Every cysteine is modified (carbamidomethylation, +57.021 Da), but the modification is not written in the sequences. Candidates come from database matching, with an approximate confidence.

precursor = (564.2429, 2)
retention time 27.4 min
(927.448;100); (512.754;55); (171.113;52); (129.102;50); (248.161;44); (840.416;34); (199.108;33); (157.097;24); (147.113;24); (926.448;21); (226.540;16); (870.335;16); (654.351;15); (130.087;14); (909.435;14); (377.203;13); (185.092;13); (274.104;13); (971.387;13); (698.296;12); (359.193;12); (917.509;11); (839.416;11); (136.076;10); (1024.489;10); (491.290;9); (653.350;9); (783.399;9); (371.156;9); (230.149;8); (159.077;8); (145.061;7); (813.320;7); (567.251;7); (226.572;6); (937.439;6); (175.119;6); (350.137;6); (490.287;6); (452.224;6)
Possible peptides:
#1 GVTGDMDYNR, probability 99%
PTMs: none | Theoretical neutral mass: 1126.4713 Da | Intensity explained: 23% | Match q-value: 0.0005 | Source protein: Diguanylate cyclase (GGDEF) domain-containing protein (Ferpe_0074, H9U9P3) | Protein positions: 2-11 | Organism: Fervidobacterium pennivorans
Fragment ions: 175.119 (y1), 452.224 (y3), 567.251 (y4), 698.296 (y5), 813.320 (y6), 870.335 (y7), 971.387 (y8), 157.097 (b2), 129.102 (a2), 230.149 (a3), 274.104 (int TGD), 136.076 (Y immonium)
Probably mixed in: TPSGEYLETK/2 at m/z 562.78, with 147.113 (y1), 199.108 (b2), 248.161 (y2), 377.203 (y3), 490.287 (y4), 653.350 (y5), 839.416 (y7), 926.448 (y8)

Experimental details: Sample source (organism): Fervidobacterium pennivorans DSM 9078. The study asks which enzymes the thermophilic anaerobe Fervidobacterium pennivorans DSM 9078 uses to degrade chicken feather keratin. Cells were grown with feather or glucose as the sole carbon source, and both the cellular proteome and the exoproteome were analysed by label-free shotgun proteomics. The sample: strain: DSM 9078; genome: CP003260. Proteins were digested with trypsin. Instrument | Orbitrap Exploris 480.